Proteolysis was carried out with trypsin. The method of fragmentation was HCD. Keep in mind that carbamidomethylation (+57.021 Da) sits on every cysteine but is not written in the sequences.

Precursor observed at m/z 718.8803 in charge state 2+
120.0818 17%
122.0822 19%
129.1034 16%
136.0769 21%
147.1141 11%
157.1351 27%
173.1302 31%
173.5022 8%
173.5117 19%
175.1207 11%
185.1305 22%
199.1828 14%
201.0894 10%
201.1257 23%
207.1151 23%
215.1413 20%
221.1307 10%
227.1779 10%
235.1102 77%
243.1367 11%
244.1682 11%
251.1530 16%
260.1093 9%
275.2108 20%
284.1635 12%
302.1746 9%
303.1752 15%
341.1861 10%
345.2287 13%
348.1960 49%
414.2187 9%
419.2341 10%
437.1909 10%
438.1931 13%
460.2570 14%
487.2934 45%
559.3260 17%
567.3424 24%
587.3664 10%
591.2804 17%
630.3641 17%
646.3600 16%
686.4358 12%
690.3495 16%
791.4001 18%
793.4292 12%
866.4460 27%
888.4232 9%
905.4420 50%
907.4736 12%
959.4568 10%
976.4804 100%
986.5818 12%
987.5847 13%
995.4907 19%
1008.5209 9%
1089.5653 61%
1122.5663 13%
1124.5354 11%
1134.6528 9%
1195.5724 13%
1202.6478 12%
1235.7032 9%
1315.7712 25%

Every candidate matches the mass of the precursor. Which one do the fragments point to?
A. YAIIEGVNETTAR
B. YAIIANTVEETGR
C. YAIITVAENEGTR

B. b and y ions matched: 6 for A, 11 for B and 6 for C.

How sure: 99%
Peaks accounted for:
y9+ 976.4804
b2+ 235.1102
y10+ 1089.5653
y8+ 905.4420
b3+ 348.1960
a2+ 207.1151
immonium Y 136.0769
y7+ 791.4001
y5+ 591.2804
b6+ 646.3600
y6+ 690.3495
y11+ 1202.6478
y1+ 175.1207
y9-NH3+ 959.4568
y8-NH3+ 888.4232